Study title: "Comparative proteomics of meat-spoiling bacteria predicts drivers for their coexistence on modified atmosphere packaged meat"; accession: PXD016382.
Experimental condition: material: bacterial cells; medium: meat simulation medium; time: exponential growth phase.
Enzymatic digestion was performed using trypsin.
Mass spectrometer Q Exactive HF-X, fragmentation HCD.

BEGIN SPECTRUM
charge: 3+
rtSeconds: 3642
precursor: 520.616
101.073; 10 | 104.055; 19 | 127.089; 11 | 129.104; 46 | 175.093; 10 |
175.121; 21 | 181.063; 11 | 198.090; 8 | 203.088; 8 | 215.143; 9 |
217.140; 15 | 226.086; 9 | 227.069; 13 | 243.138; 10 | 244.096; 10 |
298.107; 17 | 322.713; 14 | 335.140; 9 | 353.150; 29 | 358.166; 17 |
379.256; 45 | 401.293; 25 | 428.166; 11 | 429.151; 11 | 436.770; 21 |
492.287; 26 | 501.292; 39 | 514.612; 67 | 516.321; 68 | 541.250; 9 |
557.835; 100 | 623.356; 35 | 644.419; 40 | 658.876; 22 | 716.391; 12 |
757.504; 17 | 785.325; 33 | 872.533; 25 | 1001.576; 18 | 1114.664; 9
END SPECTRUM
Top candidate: QDAMLEDLKDLLR - 99%
Matched intensity: 86%; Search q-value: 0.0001; Measured neutral mass: 1558.826 Da; Order not shown by the fragments: none
Matched peaks: y1 = 175.121; y3 = 401.293; y4 = 516.321; y5 = 644.419; y5++ = 322.713; y6 = 757.504; y6++ = 379.256; y7 = 872.533; y7++ = 436.770; y8 = 1001.576; y8++ = 501.292; y9 = 1114.664; y9++ = 557.835; y10++ = 623.356; y11++ = 658.876; y12++ = 716.391; b2 = 244.096; y8-H2O++ = 492.287; b2-H2O = 226.086; b2-NH3 = 227.069; b3-NH3 = 298.107; b4-H2O = 428.166; b4-NH3 = 429.151; b5-H2O = 541.250; b7-H2O = 785.325; a1 = 101.073; precursor-H2O+++ = 514.612; AM-CO internal = 175.093; AM internal = 203.088; LE-CO internal = 215.143; LE internal = 243.138; LED internal = 358.166; immonium M = 104.055